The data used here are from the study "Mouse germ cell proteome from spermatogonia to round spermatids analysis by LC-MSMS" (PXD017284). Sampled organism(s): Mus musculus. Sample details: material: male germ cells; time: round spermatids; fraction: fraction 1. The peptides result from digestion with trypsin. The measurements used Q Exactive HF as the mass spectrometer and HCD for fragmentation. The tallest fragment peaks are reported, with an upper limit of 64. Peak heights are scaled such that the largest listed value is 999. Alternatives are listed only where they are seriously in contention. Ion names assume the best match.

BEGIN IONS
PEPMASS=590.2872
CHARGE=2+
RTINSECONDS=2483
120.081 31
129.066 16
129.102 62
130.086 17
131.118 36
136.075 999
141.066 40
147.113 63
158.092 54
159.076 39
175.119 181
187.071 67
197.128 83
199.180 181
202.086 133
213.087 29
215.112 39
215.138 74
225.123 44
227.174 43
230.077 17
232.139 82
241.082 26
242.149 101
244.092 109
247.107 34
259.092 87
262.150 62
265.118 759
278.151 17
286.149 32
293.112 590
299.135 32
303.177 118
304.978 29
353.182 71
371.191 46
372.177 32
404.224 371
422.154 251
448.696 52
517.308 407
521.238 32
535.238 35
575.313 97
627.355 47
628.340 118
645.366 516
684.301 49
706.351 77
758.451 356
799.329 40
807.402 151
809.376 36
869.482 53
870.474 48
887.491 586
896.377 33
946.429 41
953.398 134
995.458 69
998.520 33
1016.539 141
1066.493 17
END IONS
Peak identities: 147.113 -> y1, 278.151 -> y2, 521.238 -> y4, 684.301 -> y5, 799.329 -> y6, 896.377 -> y7, 448.696 -> y7++, 953.398 -> y8, 1066.493 -> y9, 227.174 -> b2, 129.102 -> y1-H2O, 130.086 -> y1-NH3, 199.180 -> a2, 136.075 -> Y immonium
Rank 1: ILGPDYNEMK [99%]
Mods: none
Elemental formula: C52H82N12O17S
Bonds covered: 8 of 9
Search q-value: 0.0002
Organism: Mus musculus
Residues whose order the peaks leave open: N7-E8
Looks chimeric with: YEELQITAGR (2+, m/z 590.30): 175.119 -> y1, 232.139 -> y2, 293.112 -> b2, 303.177 -> y3, 404.224 -> y4, 422.154 -> b3, 517.308 -> y5, 535.238 -> b4, 645.366 -> y6, 758.451 -> y7, 887.491 -> y8, 1016.539 -> y9